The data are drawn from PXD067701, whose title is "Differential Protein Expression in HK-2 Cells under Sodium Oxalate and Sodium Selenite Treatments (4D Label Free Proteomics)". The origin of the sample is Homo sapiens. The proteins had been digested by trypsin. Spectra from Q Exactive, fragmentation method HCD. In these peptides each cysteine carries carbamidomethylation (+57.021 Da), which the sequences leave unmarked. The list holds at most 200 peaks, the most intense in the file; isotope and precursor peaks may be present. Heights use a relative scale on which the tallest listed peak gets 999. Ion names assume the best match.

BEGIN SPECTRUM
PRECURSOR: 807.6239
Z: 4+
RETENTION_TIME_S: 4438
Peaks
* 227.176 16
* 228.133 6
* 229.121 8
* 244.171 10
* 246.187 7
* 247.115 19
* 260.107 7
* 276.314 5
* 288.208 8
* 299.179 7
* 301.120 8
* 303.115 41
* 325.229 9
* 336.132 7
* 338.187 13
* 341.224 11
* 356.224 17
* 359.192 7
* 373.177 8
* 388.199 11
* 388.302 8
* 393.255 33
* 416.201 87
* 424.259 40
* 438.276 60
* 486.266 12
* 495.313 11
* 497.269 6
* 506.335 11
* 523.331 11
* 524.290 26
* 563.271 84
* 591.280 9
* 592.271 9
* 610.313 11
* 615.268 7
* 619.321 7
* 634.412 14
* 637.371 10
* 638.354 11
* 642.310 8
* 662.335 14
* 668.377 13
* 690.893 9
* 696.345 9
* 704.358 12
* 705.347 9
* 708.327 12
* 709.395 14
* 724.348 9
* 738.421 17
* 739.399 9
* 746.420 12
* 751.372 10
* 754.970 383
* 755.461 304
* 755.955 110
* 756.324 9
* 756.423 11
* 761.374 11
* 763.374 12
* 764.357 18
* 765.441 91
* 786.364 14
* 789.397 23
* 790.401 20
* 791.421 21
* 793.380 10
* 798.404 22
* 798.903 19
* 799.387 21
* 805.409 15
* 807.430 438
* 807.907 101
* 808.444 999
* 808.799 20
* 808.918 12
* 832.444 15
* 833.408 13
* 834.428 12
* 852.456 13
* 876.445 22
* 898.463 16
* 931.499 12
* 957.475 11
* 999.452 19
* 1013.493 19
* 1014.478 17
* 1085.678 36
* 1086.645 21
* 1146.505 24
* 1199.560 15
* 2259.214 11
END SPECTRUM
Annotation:
- y2, 338.187
- b4, 373.177
- b5, 486.266
- y4, 524.290
- y10-18^2, 591.280
- y5, 637.371
- b7-18, 668.377
- y6, 738.421
- b8-18, 739.399
- y7, 898.463
- y8, 1013.493
- y10, 1199.560
Call: VGDTITVAAWNHSASMEEEGEDCTLSVYR 90%
PTMs: only the fixed ones
Precursor error: +14.9 ppm